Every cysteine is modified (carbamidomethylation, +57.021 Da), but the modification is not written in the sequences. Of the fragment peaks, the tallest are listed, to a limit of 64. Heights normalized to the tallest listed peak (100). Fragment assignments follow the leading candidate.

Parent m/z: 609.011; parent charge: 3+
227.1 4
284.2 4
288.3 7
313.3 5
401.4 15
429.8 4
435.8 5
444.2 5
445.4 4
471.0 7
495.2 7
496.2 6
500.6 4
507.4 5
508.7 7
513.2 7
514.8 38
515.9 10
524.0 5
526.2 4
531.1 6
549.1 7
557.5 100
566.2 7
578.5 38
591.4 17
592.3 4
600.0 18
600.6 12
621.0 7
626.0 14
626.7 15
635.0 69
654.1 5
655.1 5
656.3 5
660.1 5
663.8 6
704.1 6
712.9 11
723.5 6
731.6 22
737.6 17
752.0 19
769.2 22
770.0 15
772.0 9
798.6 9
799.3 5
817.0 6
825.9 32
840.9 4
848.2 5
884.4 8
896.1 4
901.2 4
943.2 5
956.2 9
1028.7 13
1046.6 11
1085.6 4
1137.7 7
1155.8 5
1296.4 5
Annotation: y2 = 288.3 | y3 = 401.4 | y4 = 500.6 | y5 = 557.5 | y10^2 = 514.8 | b7 = 798.6 | b11 = 1155.8 | b11^2 = 578.5 | b12^2 = 635.0 | b14^2 = 712.9 | b16^2 = 825.9 | b11-H2O = 1137.7 | b12-H2O^2 = 626.0 | b14-H2O^2 = 704.1
Possible sequences: {"KLLDQAEAGDNIGVLLR": "99%"}
Formula: C79H137N23O26
Matched intensity: 47%
Bonds covered: 7 of 16
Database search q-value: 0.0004
Source protein: Elongation factor Tu (tuf, A0A136WDQ3)
Protein's organism: Anaerotignum neopropionicum
Order not shown by the fragments: K1-E7, A8-N11

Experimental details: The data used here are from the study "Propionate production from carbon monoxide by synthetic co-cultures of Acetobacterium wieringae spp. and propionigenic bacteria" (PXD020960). The study covers Acetobacterium wieringae and Anaerotignum neopropionicum DSM 3847. The sample: strain: Acetobacterium wieringae strain JM + Anaerotignum neopropionicum DSM 3847; material: cell pellet; treatment: carbon monoxide with 20 mM acetate; medium: basal medium with 1 mM formate, 0.1 g/L yeast extract, 20 mM acetate, CO/N2/CO2 (50:30:20) headspace; time: day 15; extract: SDS lysate, in-gel trypsin digest; fraction: gel slice 1. enzyme=trypsin. The mass spectrometer used was LTQ Orbitrap, with CID as the fragmentation method. Fragment m/z values are accurate only to about 0.5.